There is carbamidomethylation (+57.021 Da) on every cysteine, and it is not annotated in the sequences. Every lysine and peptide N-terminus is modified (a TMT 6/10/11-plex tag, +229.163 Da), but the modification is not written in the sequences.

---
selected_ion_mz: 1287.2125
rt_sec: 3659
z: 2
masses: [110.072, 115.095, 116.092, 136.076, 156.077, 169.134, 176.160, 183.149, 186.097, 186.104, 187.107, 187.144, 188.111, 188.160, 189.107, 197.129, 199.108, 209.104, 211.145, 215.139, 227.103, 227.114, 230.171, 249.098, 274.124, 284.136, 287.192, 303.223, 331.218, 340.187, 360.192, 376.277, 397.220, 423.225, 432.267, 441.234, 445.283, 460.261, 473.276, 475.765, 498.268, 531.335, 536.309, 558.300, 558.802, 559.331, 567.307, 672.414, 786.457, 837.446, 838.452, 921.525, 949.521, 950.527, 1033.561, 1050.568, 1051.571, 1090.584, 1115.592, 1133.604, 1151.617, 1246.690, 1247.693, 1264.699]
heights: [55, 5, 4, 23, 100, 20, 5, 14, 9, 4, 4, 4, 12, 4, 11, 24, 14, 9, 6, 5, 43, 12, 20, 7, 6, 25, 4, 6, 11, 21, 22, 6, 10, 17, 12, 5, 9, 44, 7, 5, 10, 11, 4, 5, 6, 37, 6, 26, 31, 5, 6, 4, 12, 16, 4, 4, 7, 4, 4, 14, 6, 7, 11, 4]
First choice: TEVLNYTTIPVYLPEITIGAH (secure, 99%)
Modified residues: only the fixed ones; Theoretical neutral mass: 2572.3991 Da; Precursor error: +4.4 ppm; Explained intensity: 82%; Bond coverage: 16 of 20; From protein: NADH dehydrogenase [ubiquinone] 1 alpha subcomplex subunit 10, mitochondrial (Ndufa10, Q99LC3); Residues: 302-322; Neutral mass: 2572.410 Da; Order not fixed by the main ion series: P10-Y12, P14-I16
Ions assigned:
y1: 156.077
immonium H: 110.072
b2: 460.261
internal-PE: 227.103
b3: 559.331
b5: 786.457
b4: 672.414
y3: 284.136
internal-PV: 197.129
immonium Y: 136.076
internal-PVY: 360.192
internal-LPE: 340.187
internal-PV-28: 169.134
cleaved tag: 230.171
y9: 950.527
b8-18: 1133.604
internal-PE-28: 199.108
internal-IP-28: 183.149
b6: 949.521
a2: 432.267
y2: 227.114
b1: 331.218
a3: 531.335
b9-18+i: 1247.693
y4: 397.220
y5: 498.268
y2-18: 209.104
b9-18: 1246.690
internal-IPVY: 473.276
a1: 303.223
b8: 1151.617
internal-IP: 211.145
internal-PEIT: 441.234
y8: 837.446
internal-TI: 215.139
a6: 921.525
internal-TI-28: 187.144
b7: 1050.568
b9: 1264.699

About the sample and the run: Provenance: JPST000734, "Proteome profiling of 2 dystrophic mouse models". The sample was obtained from Mus musculus. Sample conditions: strain: C57BL/6 background; material: tibialis anterior muscle; health: mixed: healthy and Duchenne muscular dystrophy models; time: 16 weeks of age; multiplexed genotypes: wild type, mdx, mdx52 (3 mice each); fraction: IEF fraction 43. Digestion: trypsin. Acquisition: HCD on Q Exactive.